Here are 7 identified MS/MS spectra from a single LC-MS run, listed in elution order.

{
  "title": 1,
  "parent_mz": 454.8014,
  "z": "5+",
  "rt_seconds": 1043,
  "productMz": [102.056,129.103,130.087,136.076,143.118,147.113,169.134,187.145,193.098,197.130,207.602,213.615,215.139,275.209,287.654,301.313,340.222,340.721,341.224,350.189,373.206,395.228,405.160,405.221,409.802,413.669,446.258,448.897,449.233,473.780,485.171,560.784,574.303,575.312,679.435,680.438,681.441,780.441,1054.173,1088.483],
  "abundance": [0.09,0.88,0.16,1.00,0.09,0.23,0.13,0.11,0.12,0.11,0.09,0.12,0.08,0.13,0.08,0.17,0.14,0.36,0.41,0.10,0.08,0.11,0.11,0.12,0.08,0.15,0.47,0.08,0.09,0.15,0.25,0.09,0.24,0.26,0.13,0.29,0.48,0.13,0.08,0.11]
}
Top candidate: TGSHHC(+57.02)EC(+57.02)YEGYTLNADKK 90%
Modifications: carbamidomethylation on C6 and carbamidomethylation on C8 | Matched intensity: 42% | Neutral mass: 2268.971 Da
Peak assignments: {"102.06": "imm E", "129.10": "y1-H2O", "130.09": "y1-NH3", "136.08": "imm Y", "147.11": "y1", "275.21": "y2", "373.21": "y3-NH3", "395.23": "y7++", "405.16": "b7++", "485.17": "b8++", "560.78": "y10-H2O++", "575.31": "y5"}

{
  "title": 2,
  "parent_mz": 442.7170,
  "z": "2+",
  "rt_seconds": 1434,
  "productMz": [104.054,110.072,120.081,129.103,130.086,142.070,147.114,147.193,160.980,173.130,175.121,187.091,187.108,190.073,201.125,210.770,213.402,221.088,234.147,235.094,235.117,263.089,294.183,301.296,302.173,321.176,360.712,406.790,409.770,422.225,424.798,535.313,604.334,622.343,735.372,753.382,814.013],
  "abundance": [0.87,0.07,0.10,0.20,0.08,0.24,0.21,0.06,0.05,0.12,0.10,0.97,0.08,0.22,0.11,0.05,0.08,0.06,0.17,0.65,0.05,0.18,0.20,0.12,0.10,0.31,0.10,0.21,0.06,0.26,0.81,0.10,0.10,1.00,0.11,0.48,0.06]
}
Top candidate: MMSLTSSK 99%
Modifications: none | Matched intensity: 58% | Neutral mass: 883.419 Da
Peak assignments: {"104.05": "imm M", "129.10": "y1-H2O", "130.09": "y1-NH3", "147.11": "y1", "173.13": "int. SL-CO", "201.13": "int. SL", "234.15": "y2", "235.09": "a2", "263.09": "b2", "302.17": "int. SLT", "321.18": "y3", "422.23": "y4", "535.31": "y5", "604.33": "y6-H2O", "622.34": "y6", "735.37": "y7-H2O", "753.38": "y7"}

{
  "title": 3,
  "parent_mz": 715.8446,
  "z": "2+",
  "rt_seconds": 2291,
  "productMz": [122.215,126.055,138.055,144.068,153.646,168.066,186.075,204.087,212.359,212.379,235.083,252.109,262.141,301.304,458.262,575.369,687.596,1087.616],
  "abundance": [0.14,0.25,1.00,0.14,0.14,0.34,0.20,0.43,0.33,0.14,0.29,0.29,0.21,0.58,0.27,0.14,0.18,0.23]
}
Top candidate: NHGGYVDVMPVDK 90%
Modifications: none | Matched intensity: 20% | Neutral mass: 1429.675 Da
Peak assignments: {"235.08": "b2-NH3", "252.11": "b2", "262.14": "y2", "458.26": "y4"}

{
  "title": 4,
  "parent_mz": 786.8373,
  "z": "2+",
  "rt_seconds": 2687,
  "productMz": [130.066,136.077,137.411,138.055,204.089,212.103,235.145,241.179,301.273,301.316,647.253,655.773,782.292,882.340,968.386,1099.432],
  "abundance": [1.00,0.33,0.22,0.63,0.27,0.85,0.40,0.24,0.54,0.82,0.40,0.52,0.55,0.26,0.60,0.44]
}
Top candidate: VYPNMSVDTC(+57.02)AC(+57.02)R 90%
Modifications: carbamidomethylation on C10 and carbamidomethylation on C12 | Matched intensity: 51% | Neutral mass: 1571.660 Da
Peak assignments: {"136.08": "imm Y", "212.10": "int. PN", "235.15": "a2", "647.25": "y11-NH3++", "655.77": "y11++", "782.29": "y6", "968.39": "y8", "1099.43": "y9"}

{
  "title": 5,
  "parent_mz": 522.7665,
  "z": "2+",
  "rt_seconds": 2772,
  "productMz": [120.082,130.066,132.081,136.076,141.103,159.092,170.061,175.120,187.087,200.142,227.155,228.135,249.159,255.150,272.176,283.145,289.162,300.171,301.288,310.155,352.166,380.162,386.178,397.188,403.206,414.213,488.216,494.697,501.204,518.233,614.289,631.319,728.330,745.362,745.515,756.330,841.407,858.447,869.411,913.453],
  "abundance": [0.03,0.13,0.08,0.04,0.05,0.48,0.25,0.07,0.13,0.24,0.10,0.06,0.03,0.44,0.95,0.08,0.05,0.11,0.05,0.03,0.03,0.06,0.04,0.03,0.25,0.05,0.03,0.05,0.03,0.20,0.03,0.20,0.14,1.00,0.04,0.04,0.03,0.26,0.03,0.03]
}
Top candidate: WINLDNNR 99%
Modifications: none | Matched intensity: 66% | Neutral mass: 1043.518 Da
Peak assignments: {"159.09": "imm W", "175.12": "y1", "228.14": "int. IN", "272.18": "a2", "289.16": "y2", "300.17": "b2", "386.18": "y3-NH3", "397.19": "b3-NH3", "403.21": "y3", "414.21": "b3", "501.20": "y4-NH3", "518.23": "y4", "614.29": "y5-NH3", "631.32": "y5", "728.33": "y6-NH3", "745.36": "y6", "858.45": "y7"}

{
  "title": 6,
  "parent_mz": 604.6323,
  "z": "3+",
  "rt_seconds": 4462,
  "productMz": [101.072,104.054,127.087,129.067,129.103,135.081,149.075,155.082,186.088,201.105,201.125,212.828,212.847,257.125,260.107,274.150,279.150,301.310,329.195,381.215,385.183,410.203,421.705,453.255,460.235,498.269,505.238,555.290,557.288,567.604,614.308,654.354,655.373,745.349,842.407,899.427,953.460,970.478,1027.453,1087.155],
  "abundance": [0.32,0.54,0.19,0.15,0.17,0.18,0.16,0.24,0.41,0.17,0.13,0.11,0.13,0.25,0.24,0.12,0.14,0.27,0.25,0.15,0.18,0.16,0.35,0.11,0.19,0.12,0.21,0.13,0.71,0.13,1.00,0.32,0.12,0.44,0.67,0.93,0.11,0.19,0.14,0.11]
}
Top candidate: AGGAQLGVMQGPMGPMGPR 99%
Modifications: none | Matched intensity: 76% | Neutral mass: 1810.875 Da
Peak assignments: {"101.07": "a2", "104.05": "imm M", "127.09": "int. GP-CO", "129.07": "b2", "155.08": "int. GP", "186.09": "b3", "257.13": "b4", "260.11": "int. MQ", "279.15": "y5++", "329.20": "y3", "385.18": "b5", "421.71": "y8++", "460.24": "y4", "498.27": "b6", "555.29": "b7", "557.29": "y5", "614.31": "y6", "654.35": "b8", "745.35": "y7", "842.41": "y8", "899.43": "y9", "953.46": "b11-NH3", "970.48": "b11"}

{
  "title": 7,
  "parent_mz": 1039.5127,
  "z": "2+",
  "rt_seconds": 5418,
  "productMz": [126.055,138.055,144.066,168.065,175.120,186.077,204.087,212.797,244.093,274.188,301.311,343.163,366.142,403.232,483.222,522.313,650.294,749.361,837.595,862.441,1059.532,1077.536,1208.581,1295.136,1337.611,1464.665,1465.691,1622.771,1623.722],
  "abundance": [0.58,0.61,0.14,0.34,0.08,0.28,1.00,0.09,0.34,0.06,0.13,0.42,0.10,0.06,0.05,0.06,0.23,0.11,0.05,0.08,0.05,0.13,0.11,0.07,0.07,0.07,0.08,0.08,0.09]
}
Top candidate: NEVISAQQMSQIVSC(+57.02)EVR 99%
Modifications: carbamidomethylation on C15 | Matched intensity: 32% | Neutral mass: 2077.011 Da
Peak assignments: {"175.12": "y1", "244.09": "b2", "274.19": "y2", "343.16": "b3", "403.23": "y3", "650.29": "y5", "749.36": "y6", "862.44": "y7", "1059.53": "y9-H2O", "1077.54": "y9", "1208.58": "y10", "1622.77": "y14"}

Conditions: Sample source (organism): Homo sapiens. An ex vivo human osteochondral explant model of post-traumatic osteoarthritis was used to study how injury plus inflammatory cytokines, with or without dexamethasone, affect cartilage and bone catabolism, and to find biomarkers of disease and drug response. Explants from several donors were left untreated, given dexamethasone, injured and exposed to TNF-alpha/IL-6/sIL-6R, or injured plus cytokines plus dexamethasone for 21 days. Pooled culture medium and cartilage tissue were analysed by label-free proteomics. The protease here was trypsin. Precursors were fragmented using HCD; instrument: Q Exactive HF-X.